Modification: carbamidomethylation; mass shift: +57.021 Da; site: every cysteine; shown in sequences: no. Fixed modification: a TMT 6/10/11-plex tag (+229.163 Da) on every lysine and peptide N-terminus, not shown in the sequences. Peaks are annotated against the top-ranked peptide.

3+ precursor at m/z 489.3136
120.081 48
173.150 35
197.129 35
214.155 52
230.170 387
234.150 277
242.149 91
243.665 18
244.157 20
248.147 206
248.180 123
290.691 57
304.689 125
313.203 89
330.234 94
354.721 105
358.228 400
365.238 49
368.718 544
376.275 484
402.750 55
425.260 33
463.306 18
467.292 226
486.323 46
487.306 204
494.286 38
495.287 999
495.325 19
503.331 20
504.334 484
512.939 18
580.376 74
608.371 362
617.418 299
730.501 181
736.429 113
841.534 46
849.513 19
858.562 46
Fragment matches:
ion	m/z
y1+	376.275
y2+	504.334
y3+	617.418
y4+	730.501
y5+	858.562
y6++	486.323
b1+	358.228
b2+	495.287
b2++	248.147
b3+	608.371
b3++	304.689
b4+	736.429
b4++	368.718
b5+	849.513
b5++	425.260
y2-NH3+	487.306
y2-NH3++	244.157
y5-NH3+	841.534
a1+	330.234
a2+	467.292
a3+	580.376
IQ-CO internal	214.155
IQ internal	242.149
whole tag	230.170
Sequence: QHIQLLQK (confident, 99%)
Modifications: only the fixed ones; Elemental formula: C61[13C]8H118N16[15N]2O16; Precursor mass error: +0.5 ppm; Share of listed intensity explained: 85%; Backbone bonds with an ion: 7 of 7; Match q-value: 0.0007; Observed mass: 1464.919 Da

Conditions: The biological material was derived from Homo sapiens. Recorded for this sample: material: lung tissue; clinical group: never-smoker lung adenocarcinoma without EGFR or ALK alteration; extract: tryptic peptides, high-pH reversed-phase fraction, global proteome; fraction: 18. The protease here was trypsin. Mass spectrometer: Q Exactive. Fragmentation method: HCD.